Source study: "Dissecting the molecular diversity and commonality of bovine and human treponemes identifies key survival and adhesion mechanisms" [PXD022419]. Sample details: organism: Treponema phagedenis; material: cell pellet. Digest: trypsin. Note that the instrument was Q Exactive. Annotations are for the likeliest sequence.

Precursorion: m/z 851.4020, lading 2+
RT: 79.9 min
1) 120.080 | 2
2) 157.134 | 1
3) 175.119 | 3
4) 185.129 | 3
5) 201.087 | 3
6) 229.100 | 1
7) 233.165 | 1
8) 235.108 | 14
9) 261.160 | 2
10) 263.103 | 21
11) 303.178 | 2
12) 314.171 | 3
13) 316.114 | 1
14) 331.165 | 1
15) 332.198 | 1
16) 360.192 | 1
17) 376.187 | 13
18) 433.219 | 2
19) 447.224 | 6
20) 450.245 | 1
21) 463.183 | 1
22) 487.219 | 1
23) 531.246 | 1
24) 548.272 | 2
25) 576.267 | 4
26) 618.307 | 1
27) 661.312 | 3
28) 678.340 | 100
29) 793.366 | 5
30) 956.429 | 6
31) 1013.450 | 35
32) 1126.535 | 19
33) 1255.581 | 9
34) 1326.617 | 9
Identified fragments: 175.12 [y1 +R] | 303.18 [y3 +GA] | 450.25 [y4 +F] | 678.34 [y6 +PM] | 793.37 [y7 +D] | 956.43 [y8 +Y] | 1013.45 [y9 +G] | 1126.54 [y10 +I] | 1255.58 [y11 +E] | 1326.62 [y12 +A] | 263.10 [b2 +DF] | 376.19 [b3 +L] | 447.22 [b4 +A] | 576.27 [b5 +E] | 433.22 [y4-NH3] | 661.31 [y6-NH3] | 235.11 [a2] | 548.27 [a5] | 157.13 [internal LA-CO] | 185.13 [internal LA] | 201.09 [internal AE] | 229.10 [internal PM] | 233.17 [internal FL-CO] | 261.16 [internal FL] | 314.17 [internal LAE] | 332.20 [internal FLA] | 120.08 [Imm-F]
Proposed peptide: DFLAEIGYDPMFGAR, probability 0.99
Modified residues: none; Formula: C78H112N18O23S; Precursor error: +1.5 ppm; Matched intensity: 97%; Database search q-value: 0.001; Order taken from the database: D1-F2, P10-M11, G13-A14